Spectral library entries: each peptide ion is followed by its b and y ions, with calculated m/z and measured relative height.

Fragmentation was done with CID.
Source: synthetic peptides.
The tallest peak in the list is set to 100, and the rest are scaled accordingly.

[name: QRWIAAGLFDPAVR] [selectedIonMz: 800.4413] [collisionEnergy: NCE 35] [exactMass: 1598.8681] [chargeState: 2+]
m/z,int (%),annotation
442.277,100,y(4)
579.806,1,b(10)++
726.405,2,b(6)
736.412,1,y(13)++
783.426,8,b(7)
874.478,2,y(8)
945.515,1,y(9)
1016.552,1,y(10)
1158.605,97,b(10)
1315.716,2,y(12)
1425.764,2,b(13)
//

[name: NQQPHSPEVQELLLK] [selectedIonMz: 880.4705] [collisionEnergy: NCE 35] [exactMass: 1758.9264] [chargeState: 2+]
m/z,int (%),annotation
260.197,2,y(2)
371.167,13,b(3)
373.281,3,y(3)
486.365,6,y(4)
573.270,2,b(10)++
578.335,2,y(10)++
605.279,7,b(5)
615.408,4,y(5)
637.792,10,b(11)++
646.864,9,y(11)++
692.311,20,b(6)
694.334,10,b(12)++
695.390,20,y(12)++
743.466,5,y(6)
750.876,39,b(13)++
759.420,7,y(13)++
807.418,9,b(14)++
823.449,4,y(14)++
842.535,7,y(7)
918.406,4,b(8)
971.577,2,y(8)
1017.475,6,b(9)
1068.630,60,y(9)
1145.533,5,b(10)
1155.662,32,y(10)
1274.576,7,b(11)
1292.721,9,y(11)
1387.660,6,b(12)
1389.774,100,y(12)
1500.744,12,b(13)
1613.828,3,b(14)
//

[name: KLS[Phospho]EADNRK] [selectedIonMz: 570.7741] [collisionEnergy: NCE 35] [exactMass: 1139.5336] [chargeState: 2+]
m/z,int (%),annotation
242.186,24,b(2)
266.646,3,y(4)++
269.617,3,b(4)++
302.164,3,y(5)++
303.214,2,y(2)
409.185,5,b(3)
417.257,100,y(3)
419.671,5,b(7)++
450.185,9,y(7)++
497.721,26,b(8)++
506.727,80,y(8)++
532.284,22,y(4)
538.227,45,b(4)
603.321,17,y(5)
609.264,7,b(5)
724.291,56,b(6)
732.363,29,y(6)
838.334,4,b(7)
899.362,13,y(7)
994.435,8,b(8)
1012.446,10,y(8)
//